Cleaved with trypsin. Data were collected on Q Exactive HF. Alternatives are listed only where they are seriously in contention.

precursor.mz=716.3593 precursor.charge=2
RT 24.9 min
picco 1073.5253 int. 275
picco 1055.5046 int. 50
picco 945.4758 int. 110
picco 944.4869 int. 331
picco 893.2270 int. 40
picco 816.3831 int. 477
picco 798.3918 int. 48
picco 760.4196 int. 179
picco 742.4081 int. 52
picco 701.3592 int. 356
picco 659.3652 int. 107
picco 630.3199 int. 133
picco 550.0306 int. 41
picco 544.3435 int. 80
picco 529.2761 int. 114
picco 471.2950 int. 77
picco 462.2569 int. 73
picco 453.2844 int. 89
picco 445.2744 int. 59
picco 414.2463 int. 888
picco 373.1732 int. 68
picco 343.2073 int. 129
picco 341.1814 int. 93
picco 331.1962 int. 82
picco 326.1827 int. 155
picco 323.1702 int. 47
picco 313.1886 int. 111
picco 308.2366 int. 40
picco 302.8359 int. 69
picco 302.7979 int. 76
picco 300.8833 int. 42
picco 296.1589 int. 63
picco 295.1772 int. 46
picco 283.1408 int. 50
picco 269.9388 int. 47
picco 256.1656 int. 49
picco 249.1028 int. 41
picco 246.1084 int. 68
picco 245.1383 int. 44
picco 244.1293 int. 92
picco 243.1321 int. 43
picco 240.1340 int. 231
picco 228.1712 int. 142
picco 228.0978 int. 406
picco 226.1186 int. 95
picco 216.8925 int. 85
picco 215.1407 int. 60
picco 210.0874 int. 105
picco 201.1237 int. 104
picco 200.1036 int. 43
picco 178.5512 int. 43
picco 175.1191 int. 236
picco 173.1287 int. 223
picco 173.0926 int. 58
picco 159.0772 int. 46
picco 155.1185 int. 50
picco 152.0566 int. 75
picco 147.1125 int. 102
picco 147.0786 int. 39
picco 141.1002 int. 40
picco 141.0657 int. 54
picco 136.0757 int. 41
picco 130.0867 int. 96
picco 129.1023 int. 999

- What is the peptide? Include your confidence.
  GTSIEKDATDAPAR 99%

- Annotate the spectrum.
  b2-18 (141.0657); b2 (159.0772); internal-AT (173.0926); internal-SI-28 (173.1287); y1 (175.1191); internal-SI (201.1237); internal-IE-28 (215.1407); b3-18 (228.0978); internal-APA (240.1340); internal-IE (243.1321); internal-KD (244.1293); b3 (246.1084); y3-17 (326.1827); b4-18 (341.1814); y3 (343.2073); internal-EKD (373.1732); y4 (414.2463); y5 (529.2761); y6 (630.3199); y7 (701.3592); y8 (816.3831); y9 (944.4869); y10-18 (1055.5046); y10 (1073.5253)